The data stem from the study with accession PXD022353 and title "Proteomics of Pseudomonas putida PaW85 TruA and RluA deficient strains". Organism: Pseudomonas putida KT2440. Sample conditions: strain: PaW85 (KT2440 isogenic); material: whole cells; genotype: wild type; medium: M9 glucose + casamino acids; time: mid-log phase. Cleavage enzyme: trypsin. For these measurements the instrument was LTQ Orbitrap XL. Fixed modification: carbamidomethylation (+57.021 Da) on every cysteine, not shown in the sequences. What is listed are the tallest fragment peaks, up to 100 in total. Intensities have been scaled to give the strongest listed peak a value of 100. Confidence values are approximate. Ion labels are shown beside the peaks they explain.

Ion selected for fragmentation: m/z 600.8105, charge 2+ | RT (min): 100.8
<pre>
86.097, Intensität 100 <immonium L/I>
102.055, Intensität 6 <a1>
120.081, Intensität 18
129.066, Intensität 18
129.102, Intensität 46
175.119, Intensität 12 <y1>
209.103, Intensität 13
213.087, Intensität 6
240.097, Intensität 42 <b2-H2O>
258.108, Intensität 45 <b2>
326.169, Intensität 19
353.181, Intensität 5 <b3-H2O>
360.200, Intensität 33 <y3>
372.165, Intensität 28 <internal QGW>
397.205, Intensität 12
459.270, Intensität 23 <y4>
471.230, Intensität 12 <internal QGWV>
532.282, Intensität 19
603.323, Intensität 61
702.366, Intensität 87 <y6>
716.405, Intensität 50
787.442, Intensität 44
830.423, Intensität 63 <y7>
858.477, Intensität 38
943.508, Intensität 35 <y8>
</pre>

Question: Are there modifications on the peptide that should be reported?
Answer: Modifications to report: none.

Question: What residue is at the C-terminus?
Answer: Arginine, R.

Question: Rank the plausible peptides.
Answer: EQIQGWVANR (secure, 99%)

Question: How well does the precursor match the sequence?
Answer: Calculation gives m/z 600.8096, hence an error of +1.4 ppm.

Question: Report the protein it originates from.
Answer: Pyrroloquinoline-quinone synthase (pqqC, Q88QV6), residues 41 to 50.

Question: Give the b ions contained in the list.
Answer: b2.